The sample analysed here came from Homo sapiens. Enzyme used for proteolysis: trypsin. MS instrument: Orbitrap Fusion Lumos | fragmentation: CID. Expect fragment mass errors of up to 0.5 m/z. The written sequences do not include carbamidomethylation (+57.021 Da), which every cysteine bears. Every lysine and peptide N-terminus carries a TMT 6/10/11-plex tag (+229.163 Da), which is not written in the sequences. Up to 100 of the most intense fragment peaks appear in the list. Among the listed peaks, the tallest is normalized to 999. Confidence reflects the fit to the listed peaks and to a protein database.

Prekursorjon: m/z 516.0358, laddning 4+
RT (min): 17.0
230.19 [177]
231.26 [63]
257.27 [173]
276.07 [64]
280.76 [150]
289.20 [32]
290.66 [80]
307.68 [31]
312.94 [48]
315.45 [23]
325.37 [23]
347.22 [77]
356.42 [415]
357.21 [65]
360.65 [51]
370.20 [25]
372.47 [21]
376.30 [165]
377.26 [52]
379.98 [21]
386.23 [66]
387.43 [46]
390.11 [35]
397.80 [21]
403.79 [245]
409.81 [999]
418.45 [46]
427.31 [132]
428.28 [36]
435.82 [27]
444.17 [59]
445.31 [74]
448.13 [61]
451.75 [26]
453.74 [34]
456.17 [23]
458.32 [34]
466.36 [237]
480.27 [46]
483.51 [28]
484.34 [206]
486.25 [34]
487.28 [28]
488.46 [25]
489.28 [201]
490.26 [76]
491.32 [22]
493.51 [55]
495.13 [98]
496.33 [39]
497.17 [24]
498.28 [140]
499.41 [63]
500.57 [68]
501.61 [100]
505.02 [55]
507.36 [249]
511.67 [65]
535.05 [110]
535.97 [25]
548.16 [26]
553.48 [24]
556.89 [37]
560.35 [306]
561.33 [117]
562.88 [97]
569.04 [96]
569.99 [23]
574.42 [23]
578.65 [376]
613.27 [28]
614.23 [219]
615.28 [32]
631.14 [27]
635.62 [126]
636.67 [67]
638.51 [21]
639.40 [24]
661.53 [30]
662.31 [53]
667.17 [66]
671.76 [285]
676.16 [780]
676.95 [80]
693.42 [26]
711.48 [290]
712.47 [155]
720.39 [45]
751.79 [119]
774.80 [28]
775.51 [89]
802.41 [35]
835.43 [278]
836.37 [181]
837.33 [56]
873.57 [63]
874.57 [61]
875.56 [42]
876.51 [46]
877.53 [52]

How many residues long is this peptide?
It has 12 residues.

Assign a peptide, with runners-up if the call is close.
CVACDASKPTHK, confident, 99%

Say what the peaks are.
257.27 = y2++; 356.42 = y4++; 376.30 = y1; 377.26 = y1 M+1; 409.81 = y7+++; 489.28 = b2; 490.26 = b2 M+1; 501.61 = y9+++; 535.05 = y5++; 560.35 = b3; 561.33 = b3 M+1; 562.88 = b11+++; 578.65 = y6++; 614.23 = y7++ or y3; 671.76 = y8++; 676.16 = b8++; 711.48 = y4; 712.47 = y4 M+1; 720.39 = b4; 751.79 = y9++; 835.43 = b5; 836.37 = b5 M+1

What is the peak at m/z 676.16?
The ion at m/z 676.16 is b8++, corresponding to the first 8 residues (CVACDASK), charge 2+.

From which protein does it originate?
E3 SUMO-protein ligase RanBP2 (RANBP2, P49792), residues 1801 to 1812.

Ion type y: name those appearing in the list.
y1, y2, y4, y5, y6, y7, y8 and y9.